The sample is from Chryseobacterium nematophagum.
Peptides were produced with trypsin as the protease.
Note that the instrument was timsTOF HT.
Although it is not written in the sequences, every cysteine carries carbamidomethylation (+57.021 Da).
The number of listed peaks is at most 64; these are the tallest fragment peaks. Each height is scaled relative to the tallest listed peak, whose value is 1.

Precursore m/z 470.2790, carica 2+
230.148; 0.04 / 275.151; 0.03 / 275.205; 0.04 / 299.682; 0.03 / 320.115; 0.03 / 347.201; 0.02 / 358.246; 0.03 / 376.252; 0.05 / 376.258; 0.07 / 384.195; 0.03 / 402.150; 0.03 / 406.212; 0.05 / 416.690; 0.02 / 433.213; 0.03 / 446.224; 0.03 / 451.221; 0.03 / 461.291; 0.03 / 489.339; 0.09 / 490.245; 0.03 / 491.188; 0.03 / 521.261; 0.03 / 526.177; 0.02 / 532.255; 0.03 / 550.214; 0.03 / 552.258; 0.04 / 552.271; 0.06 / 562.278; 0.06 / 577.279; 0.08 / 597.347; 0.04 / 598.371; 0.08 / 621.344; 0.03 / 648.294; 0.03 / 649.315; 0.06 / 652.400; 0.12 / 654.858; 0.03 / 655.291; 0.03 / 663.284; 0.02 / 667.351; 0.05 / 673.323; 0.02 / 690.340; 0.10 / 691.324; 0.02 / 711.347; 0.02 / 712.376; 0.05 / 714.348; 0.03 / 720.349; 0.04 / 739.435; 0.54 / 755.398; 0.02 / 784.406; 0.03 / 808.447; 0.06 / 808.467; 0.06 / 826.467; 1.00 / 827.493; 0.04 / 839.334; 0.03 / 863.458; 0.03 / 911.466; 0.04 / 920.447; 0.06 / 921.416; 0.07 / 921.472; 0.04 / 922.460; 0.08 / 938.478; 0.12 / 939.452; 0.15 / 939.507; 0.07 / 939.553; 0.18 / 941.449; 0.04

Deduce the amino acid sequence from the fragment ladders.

Precursor at m/z 470.2790 and 2+, hence neutral mass 938.543 Da.

Start at 19.018 (water plus a proton) and follow the y series from the C-terminus:
y2 275.205: +256.187 = a mass that would fit K + K
y3 376.258: +101.053 = T
y4 489.339: +113.081 = L/I
y5 652.400: +163.061 = Y
y6 739.435: +87.035 = S
y7 826.467: +87.032 = S
Delta (MH+ - last y): 113.08 = L/I

What the steps support is LSSYLT<256.187>; they leave the rest open. L is written for L/I.

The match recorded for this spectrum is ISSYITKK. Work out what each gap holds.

The gap of 256.187 is KK, calculated 256.190.
The peptide's calculated mass is 938.544 Da.

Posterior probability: 0.99
Fragment ions: TK internal at 230.148 | y2 at 275.205 | y3-H2O at 358.246 | y3 at 376.258 | b4-H2O at 433.213 | b4 at 451.221 | y4 at 489.339 | y5 at 652.400 | y6 at 739.435 | y7-H2O at 808.447 | y7 at 826.467 | p at 939.553